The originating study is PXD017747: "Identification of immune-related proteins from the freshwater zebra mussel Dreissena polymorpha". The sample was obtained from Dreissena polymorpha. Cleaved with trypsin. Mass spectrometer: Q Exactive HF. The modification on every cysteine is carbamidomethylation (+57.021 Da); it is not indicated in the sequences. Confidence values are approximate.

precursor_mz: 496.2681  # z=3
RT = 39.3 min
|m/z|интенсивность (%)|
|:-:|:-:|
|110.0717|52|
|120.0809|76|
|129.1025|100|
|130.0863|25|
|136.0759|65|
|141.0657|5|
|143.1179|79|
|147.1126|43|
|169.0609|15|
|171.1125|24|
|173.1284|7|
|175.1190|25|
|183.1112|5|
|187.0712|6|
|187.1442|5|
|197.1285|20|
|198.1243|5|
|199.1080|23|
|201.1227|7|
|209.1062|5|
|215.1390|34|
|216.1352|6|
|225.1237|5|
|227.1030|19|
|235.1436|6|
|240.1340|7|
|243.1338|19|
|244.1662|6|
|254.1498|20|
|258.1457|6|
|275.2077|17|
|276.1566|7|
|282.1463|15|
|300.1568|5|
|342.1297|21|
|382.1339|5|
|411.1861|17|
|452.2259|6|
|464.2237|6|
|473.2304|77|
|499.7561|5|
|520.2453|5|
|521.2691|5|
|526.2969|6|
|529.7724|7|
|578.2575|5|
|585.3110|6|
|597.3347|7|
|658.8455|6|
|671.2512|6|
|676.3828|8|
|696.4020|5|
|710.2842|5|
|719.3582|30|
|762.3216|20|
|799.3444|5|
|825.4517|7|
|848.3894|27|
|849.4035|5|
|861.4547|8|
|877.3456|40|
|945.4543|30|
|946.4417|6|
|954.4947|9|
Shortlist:
* GLFSKEEVAHIEK	high, 99%
Modified residues: none
Molecular formula: C67H107N17O21
Mass error: -0.2 ppm
Share of listed intensity explained: 41%
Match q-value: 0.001
Order taken from the database: G1-L2, S4-K5, H10-I11
Marked peaks: immonium H (110.0717), immonium F (120.0809), y1-H2O (129.1025), y1-NH3 (130.0863), a2 (143.1179), y1 (147.1126), b2 (171.1125), y2-H2O (258.1457), y2 (276.1566), EVA-H2O internal (282.1463), EVA internal (300.1568), y4 (526.2969), y10 2+ (585.3110), y5 (597.3347), y11 2+ (658.8455), y6 (696.4020), y7 (825.4517), y8 (954.4947)